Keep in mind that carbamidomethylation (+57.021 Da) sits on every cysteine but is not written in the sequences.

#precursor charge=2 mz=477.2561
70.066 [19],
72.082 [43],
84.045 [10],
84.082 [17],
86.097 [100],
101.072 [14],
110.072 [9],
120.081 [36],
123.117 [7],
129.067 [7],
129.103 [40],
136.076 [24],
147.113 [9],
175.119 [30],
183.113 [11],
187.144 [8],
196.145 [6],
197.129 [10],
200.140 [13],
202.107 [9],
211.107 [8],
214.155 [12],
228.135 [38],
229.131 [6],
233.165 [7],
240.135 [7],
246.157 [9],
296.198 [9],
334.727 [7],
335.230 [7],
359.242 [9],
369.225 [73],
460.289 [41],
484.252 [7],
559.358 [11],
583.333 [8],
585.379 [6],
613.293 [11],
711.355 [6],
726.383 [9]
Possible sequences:
  LNIEDPPR | 99%
Formula: C41H68N12O14 | Calculated mass: 952.4978 Da | Precursor error: -0.2 ppm | Bonds covered: 5 of 7 | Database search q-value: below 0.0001 | Taxon: Ectocarpus siliculosus
Matched peaks:
imm P: 70.066
imm E-H2O: 84.045
imm L/I: 86.097
y1: 175.119
a2: 200.140
b2-NH3: 211.107
b2: 228.135
y3: 369.225
y4: 484.252
y5: 613.293
y6: 726.383

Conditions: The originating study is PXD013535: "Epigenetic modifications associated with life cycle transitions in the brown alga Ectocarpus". The sample under study is from Ectocarpus siliculosus. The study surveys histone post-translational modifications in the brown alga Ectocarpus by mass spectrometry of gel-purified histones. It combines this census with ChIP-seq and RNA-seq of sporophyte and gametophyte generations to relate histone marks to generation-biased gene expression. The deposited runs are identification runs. Experimental condition: strain: Ec32; material: histones from isolated nuclei; extract: acid-extracted histones, SDS-PAGE gel band, protease digest. Proteins were cut into peptides with trypsin. Which instrument and fragmentation? Q Exactive HF-X and HCD.